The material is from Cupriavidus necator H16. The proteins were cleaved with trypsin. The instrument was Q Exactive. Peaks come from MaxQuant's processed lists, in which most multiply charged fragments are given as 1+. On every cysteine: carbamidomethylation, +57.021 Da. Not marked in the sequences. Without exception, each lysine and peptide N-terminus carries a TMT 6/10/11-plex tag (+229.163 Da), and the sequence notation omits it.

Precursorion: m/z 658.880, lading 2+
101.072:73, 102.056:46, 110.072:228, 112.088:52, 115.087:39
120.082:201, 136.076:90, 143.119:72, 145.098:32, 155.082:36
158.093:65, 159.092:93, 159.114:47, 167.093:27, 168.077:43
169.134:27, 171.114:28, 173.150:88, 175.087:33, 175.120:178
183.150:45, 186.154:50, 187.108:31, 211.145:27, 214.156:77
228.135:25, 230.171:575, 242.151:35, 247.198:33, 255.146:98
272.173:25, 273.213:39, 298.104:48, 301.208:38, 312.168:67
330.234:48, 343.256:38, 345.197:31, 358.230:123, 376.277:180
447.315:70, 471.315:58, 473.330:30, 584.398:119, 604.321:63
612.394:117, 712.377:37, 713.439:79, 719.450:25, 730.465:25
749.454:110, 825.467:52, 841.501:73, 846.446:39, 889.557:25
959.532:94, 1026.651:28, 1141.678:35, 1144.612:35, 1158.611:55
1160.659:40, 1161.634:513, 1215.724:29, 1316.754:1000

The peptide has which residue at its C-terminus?
R, that is, arginine.

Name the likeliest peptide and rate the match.
QLLEQFGPR
Assignment confidence: 99%
Also possible: none close

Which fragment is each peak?
Q immonium (101.07) | E immonium (102.06) | R-NH3 immonium (112.09) | F immonium (120.08) | y1-NH3 (158.09) | y1 (175.12) | intact tag (230.17) | y2-NH3 (255.15) | y2 (272.17) | y3-NH3 (312.17) | a1 (330.23) | b1 (358.23) | b2 (471.32) | b3 (584.40) | y5 (604.32) | b4 (713.44) | b5 (841.50) | y7 (846.45) | y8 (959.53) | precursor (1316.75)

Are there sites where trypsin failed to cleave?
None.

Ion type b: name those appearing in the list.
b1, b2, b3, b4 and b5.

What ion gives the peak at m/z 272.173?
m/z 272.173 = y2; the last 2 residues (PR), charge 1+.